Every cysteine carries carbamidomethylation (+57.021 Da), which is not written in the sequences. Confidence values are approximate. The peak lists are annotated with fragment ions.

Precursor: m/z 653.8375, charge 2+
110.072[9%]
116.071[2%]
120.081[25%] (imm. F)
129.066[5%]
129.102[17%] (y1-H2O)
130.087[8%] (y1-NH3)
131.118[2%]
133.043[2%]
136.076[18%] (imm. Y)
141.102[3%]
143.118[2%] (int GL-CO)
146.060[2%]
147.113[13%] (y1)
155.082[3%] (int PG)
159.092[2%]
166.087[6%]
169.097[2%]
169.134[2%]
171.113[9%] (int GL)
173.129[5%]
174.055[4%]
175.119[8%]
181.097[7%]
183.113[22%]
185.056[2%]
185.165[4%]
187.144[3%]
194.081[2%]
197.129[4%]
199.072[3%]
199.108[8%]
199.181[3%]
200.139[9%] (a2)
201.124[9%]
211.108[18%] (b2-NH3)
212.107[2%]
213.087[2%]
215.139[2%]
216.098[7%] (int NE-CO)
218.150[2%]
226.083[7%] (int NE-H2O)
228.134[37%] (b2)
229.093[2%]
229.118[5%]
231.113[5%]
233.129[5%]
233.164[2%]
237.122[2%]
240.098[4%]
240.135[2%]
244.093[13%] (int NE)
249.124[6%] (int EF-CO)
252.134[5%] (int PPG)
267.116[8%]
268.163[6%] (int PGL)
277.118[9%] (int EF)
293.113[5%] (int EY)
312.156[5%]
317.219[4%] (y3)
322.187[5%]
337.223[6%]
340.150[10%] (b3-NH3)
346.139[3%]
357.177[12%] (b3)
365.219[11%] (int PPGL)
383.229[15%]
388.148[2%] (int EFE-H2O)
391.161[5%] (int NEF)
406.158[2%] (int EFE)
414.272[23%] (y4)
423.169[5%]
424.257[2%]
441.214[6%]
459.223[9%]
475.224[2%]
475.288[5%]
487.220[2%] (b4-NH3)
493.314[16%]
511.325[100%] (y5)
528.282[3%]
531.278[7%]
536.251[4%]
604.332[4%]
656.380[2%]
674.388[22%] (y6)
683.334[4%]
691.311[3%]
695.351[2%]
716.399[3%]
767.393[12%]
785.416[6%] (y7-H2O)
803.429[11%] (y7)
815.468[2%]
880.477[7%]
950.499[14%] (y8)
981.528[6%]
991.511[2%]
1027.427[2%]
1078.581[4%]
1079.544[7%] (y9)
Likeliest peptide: LNEFEYPPGLK
Estimated probability: 99%
Modifications: none
Monoisotopic mass: 1305.6605 Da
Precursor mass error: -0.0 ppm
Explained intensity: 59%
Measured neutral mass: 1305.660 Da

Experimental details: The study's record names Spodoptera frugiperda and Trichoplusia ni. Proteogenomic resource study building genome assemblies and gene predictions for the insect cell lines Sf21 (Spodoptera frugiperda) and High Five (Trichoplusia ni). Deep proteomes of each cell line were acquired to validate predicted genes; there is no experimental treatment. Sample details: strain: Sf21; material: cells; extract: tryptic peptides, high pH reversed-phase prefractionated; method: MaxQuant Andromeda peak list, HCD FTMS. Digestion protease: trypsin. Peaks come from MaxQuant's processed lists, in which most multiply charged fragments are given as 1+.